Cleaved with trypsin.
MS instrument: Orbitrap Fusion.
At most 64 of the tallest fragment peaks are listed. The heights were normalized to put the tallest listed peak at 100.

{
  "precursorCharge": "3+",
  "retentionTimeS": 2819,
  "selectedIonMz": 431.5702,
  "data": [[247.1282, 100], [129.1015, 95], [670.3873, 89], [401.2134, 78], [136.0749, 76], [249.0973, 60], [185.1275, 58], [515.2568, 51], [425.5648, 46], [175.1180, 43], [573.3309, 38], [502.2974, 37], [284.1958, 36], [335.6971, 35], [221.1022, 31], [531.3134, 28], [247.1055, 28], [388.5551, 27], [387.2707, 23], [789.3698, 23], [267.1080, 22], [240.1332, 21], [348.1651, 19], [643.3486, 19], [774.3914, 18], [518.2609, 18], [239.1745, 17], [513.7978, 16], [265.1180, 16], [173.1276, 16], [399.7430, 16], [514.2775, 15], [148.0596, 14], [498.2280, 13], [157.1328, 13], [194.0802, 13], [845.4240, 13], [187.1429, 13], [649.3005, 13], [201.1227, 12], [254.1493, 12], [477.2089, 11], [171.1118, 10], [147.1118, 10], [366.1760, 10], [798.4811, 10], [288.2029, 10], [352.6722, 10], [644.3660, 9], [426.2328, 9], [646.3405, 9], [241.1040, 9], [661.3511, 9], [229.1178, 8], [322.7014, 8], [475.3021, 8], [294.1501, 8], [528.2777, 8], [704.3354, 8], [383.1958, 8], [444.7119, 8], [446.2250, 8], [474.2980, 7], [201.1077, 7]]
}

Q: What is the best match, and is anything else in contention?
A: EHVEKPADVLR
Chance of being right: 99%
Other candidates: none in contention

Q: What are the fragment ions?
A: 175.1180 y1, 249.0973 b2-H2O, 267.1080 b2, 288.2029 y2, 335.6971 y6++, 348.1651 b3-H2O, 366.1760 b3, 387.2707 y3, 388.5551 y10+++, 399.7430 y7++, 425.5648 p-H2O+++, 426.2328 EKPA internal, 444.7119 b8-H2O++, 477.2089 b4-H2O, 502.2974 y4, 513.7978 y9++, 573.3309 y5, 670.3873 y6, 798.4811 y7